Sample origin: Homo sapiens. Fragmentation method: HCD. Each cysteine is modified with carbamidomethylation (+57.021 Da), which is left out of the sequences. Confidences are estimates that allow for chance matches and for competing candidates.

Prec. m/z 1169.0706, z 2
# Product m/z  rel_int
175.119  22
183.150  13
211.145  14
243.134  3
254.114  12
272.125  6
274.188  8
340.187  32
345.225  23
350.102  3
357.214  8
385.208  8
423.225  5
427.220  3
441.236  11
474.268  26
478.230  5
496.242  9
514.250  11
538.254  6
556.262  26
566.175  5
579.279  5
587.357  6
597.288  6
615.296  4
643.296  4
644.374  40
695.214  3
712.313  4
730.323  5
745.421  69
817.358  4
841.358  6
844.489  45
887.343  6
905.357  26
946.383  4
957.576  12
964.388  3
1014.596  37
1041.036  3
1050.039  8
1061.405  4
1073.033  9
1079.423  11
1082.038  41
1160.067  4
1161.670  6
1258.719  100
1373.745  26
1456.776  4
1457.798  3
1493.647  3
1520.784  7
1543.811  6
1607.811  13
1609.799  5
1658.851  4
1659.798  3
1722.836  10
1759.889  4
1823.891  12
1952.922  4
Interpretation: SSPLETDSM(ox)DPFGLVTGLEAVR (confidence 99%)
Calculated monoisotopic mass: 2336.1206 Da
Error: +2.6 ppm
Explained intensity: 90%
Bond coverage: 20 of 21
Protein's organism: Homo sapiens
Matched peaks: y1 = 175.119; y2 = 274.188; y3 = 345.225; y4 = 474.268; y5 = 587.357; y6 = 644.374; y7 = 745.421; y8 = 844.489; y9 = 957.576; y10 = 1014.596; y11 = 1161.670; y12 = 1258.719; y13 = 1373.745; y14 = 1520.784; y15 = 1607.811; y16 = 1722.836; y17 = 1823.891; y18 = 1952.922; y20^2+ = 1082.038; b3 = 272.125; b4 = 385.208; b5 = 514.250; b6 = 615.296; b7 = 730.323; b8 = 817.358; b9 = 964.388; b10 = 1079.423; b14 = 1493.647; y14-64 = 1456.776; y15-64 = 1543.811; y16-64 = 1658.851; y17-64 = 1759.889; y20-64^2+ = 1050.039; y20-18^2+ = 1073.033; b3-18 = 254.114; b5-18 = 496.242; b6-18 = 597.288; b7-18 = 712.313; b9-18 = 946.383; b10-18 = 1061.405; a4 = 357.214; parent-18^2+ = 1160.067; PL-28 internal = 183.150; PL internal = 211.145; LE internal = 243.134; PLE internal = 340.187; DSM(ox) internal = 350.102; SPLE internal = 427.220; PLET internal = 441.236; PLETD internal = 556.262; PLETDS internal = 643.296